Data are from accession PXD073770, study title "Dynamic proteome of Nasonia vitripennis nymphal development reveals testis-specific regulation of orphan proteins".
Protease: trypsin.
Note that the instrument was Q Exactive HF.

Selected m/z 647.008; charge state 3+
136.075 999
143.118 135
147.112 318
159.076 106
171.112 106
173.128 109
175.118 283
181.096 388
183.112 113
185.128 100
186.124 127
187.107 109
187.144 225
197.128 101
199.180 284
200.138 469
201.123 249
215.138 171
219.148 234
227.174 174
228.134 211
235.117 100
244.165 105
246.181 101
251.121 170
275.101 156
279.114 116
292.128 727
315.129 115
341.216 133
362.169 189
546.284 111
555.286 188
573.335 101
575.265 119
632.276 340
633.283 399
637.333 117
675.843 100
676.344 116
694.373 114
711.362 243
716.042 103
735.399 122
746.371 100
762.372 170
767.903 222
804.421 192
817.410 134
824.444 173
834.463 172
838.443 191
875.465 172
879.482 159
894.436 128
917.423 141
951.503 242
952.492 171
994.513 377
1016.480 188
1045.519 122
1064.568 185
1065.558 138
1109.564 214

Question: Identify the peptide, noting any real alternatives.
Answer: YQIIAENIN[+0.9840]GKDVAYVK, 0.99

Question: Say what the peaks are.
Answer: 136.075 (Imm-Y) | 292.128 (b(2)+) | 994.513 (y(9)+) | 147.112 (y(1)+) | 711.362 (y(13)++) | 767.903 (y(14)++) | 824.444 (y(15)++) | 879.482 (y(8)+) | 275.101 (b(2)-NH3+) | 676.344 (y(12)++ isotope) | 315.129 (internal AEN) | 694.373 (y(6)+) | 246.181 (y(2)+) | 675.843 (y(12)++)

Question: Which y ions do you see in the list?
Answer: y1, y2, y6, y8, y9, y12, y13, y14 and y15.